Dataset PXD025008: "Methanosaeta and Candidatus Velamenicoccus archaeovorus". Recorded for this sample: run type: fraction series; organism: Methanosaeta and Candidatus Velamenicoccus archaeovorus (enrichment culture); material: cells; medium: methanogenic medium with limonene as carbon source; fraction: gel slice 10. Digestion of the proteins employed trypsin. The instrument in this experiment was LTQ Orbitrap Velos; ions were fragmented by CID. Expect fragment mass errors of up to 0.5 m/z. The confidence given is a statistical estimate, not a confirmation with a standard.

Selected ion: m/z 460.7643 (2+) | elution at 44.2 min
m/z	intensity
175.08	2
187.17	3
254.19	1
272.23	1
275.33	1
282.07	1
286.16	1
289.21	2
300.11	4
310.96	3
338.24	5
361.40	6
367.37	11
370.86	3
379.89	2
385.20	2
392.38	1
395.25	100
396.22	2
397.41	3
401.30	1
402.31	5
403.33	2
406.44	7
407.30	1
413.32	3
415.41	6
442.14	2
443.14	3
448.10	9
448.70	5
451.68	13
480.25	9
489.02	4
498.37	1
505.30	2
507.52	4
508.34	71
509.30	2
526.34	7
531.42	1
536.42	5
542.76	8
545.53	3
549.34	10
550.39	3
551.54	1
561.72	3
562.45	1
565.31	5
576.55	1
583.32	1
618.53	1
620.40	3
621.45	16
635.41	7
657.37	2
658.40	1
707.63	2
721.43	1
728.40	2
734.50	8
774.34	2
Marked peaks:
y2 338.24
y3 395.25
y4 508.34
y5 621.45
y6 734.50
b2 187.17
b3 300.11
b4 413.32
b5 526.34
b6-18 565.31
precursor-18^2 451.68
y3 M+1 396.22
y4 M+1 509.30
Putative peptide: EGILLGYR [0.99]
Mods: none | Formula: C42H69N11O12 | Theoretical neutral mass: 919.5127 Da | Explained intensity: 60% | Backbone bonds with an ion: 5 of 7 | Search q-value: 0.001 | Measured neutral mass: 919.514 Da | Residues whose order the peaks leave open: E1-G2, Y7-R8